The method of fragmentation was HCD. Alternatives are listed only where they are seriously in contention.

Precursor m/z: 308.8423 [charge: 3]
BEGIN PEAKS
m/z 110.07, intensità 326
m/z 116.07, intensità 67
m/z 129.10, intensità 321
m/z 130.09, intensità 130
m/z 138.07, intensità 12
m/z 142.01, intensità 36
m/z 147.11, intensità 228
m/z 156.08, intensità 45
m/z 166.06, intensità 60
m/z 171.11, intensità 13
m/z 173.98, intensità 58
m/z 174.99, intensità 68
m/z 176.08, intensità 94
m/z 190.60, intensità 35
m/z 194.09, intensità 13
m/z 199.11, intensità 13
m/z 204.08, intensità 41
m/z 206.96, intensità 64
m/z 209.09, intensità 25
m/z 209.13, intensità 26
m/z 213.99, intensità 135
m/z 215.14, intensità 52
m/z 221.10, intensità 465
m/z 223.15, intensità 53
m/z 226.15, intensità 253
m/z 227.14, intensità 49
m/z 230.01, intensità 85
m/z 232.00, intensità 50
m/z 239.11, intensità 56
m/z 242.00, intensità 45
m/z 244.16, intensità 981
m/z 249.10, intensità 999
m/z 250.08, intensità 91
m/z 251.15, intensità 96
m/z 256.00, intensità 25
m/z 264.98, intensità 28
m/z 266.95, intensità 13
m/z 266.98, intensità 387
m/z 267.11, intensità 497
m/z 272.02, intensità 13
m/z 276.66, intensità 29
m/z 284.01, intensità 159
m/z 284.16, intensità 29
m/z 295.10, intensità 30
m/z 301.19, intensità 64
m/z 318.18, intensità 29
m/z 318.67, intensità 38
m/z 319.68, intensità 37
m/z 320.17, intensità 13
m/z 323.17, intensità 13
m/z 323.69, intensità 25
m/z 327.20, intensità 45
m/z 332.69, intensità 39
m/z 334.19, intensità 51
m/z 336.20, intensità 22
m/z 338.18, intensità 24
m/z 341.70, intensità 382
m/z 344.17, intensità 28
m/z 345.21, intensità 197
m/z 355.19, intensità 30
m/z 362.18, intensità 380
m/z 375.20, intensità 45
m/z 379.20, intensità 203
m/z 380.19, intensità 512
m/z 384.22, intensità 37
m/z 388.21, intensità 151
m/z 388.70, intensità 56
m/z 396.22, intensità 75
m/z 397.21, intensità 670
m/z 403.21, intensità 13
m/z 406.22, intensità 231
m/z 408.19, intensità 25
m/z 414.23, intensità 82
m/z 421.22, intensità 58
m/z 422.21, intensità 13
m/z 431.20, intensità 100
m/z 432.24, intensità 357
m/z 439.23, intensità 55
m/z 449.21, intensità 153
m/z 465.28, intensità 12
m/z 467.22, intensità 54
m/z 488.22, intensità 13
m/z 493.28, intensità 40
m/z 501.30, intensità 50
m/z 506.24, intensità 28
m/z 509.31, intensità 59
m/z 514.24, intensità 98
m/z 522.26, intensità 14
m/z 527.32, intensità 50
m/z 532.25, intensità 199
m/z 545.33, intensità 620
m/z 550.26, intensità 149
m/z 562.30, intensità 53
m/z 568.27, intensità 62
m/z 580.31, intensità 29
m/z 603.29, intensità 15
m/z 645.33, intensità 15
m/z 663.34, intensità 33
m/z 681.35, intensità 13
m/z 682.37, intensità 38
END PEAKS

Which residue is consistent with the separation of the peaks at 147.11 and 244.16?
Subtraction gives 97.05, which matches the residue mass of proline (P) (97.05).

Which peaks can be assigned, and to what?
y1 at 147.11, y2 at 244.16, y3 at 345.21, y4 at 432.24, y5 at 545.33, y6^2 at 341.70, y7^2 at 406.22, b3 at 380.19, b3^2 at 190.60, b4 at 493.28, b5 at 580.31, b6 at 681.35, y1-18 at 129.10, y1-17 at 130.09, y2-18 at 226.15, y2-17 at 227.14, y3-18 at 327.20, y4-18 at 414.23, y5-18 at 527.32, y6-18^2 at 332.69, y7-18^2 at 397.21, b3-18 at 362.18, b5-18 at 562.30, b6-18 at 663.34, a2 at 215.14, a4 at 465.28, int. TP-28 at 171.11, int. TP at 199.11, int. HL-28 at 223.15, int. EH-28 at 239.11, int. EH-18 at 249.10, int. HL at 251.15, int. EH at 267.11, int. HLS-18 at 320.17, int. HLS at 338.18, int. HLST at 439.23, int. EHLS at 467.22, Imm-H at 110.07

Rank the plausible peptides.
1. LEHLSTPK, high

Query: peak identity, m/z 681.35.
The ion observed at m/z 681.35 is b6. It represents the first 6 residues (LEHLST), charge 1+.

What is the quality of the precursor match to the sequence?
A theoretical m/z of 308.8432 puts the error at -2.8 ppm.

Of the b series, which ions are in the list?
b3, b4, b5 and b6.

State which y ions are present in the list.
y1, y2, y3, y4, y5, y6 and y7.